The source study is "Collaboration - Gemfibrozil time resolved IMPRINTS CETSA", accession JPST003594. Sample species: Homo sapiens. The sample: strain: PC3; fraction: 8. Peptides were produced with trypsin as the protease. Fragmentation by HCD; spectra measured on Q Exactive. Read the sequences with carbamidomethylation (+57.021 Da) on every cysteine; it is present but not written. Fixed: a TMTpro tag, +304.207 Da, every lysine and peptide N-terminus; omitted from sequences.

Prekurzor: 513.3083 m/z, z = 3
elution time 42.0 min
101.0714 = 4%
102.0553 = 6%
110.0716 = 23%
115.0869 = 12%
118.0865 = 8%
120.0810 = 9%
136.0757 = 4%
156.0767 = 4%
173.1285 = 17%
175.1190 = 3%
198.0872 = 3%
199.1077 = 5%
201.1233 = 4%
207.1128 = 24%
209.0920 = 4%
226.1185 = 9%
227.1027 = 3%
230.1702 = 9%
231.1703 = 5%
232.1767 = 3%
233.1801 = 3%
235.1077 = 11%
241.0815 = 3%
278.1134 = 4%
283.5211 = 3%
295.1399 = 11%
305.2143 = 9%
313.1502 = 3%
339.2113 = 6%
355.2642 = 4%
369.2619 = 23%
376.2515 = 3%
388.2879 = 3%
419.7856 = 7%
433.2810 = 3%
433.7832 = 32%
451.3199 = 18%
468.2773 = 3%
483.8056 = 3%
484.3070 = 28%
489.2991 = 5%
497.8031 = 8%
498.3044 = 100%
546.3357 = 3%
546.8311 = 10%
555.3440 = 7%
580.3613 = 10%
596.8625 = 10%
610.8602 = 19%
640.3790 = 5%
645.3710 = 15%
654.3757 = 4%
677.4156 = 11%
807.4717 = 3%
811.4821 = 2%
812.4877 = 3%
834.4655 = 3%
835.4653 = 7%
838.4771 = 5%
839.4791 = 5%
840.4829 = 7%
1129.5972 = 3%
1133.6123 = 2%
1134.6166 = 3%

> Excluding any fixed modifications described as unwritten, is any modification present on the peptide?
The answer is no.

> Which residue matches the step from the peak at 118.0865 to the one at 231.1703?
They sit 113.0838 apart, and that matches leucine or isoleucine (L/I) (residue mass 113.0841).

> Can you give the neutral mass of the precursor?
(m/z − 1.00728) × 3 = 1536.903 Da.

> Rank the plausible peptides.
{"KEEPQSIV": "high"}

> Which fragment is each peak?
118.0865  y1
231.1703  y2
369.2619  b1++
433.7832  b2++
498.3044  b3++
546.8311  b4++
610.8602  b5++
654.3757  b6++
489.2991  b3-H2O++
645.3710  b6-H2O++
295.1399  int(PQS-H2O)
313.1502  int(PQS)
101.0714  imm. Q
102.0553  imm. E
305.2143  tag ion